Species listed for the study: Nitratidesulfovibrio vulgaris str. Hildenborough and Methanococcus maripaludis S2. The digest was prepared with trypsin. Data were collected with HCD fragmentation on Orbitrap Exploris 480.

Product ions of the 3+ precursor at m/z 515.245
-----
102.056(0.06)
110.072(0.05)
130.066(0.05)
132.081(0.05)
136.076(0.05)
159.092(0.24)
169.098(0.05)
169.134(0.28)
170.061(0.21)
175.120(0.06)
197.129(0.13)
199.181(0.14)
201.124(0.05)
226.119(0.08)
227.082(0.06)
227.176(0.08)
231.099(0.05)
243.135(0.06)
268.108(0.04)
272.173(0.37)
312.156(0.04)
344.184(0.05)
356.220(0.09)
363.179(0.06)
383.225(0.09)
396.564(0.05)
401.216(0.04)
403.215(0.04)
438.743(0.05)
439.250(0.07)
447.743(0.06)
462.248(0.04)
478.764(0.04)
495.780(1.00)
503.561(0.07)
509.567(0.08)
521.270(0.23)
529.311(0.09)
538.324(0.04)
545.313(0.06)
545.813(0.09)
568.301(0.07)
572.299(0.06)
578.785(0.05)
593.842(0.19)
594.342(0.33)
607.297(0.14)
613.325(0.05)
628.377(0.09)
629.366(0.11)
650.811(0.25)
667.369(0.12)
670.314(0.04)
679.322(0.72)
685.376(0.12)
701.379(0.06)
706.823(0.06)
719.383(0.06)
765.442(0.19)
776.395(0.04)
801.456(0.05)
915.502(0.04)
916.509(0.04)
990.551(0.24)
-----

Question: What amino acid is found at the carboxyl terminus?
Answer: Residue: arginine (R).

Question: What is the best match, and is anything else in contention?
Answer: WGSGDFTYARPMR 99%

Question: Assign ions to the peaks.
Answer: [(136.076, "Imm-Y"), (159.092, "Imm-W"), (175.120, "y1"), (403.215, "y3"), (509.567, "p-NH3+++"), (521.270, "y8++"), (578.785, "y9++"), (607.297, "y10++"), (613.325, "y5-NH3"), (650.811, "y11++"), (670.314, "y12-H2O++"), (679.322, "y12++"), (776.395, "y6-NH3")]
Apparently also in the isolation window: LLEVTEIAPVPQHVKEPR [z=4] - b2 227.176, y2 272.173, b3 356.220, y3 401.216, y4 529.311, y5 628.377, b6 685.376, y6 765.442, y8 990.551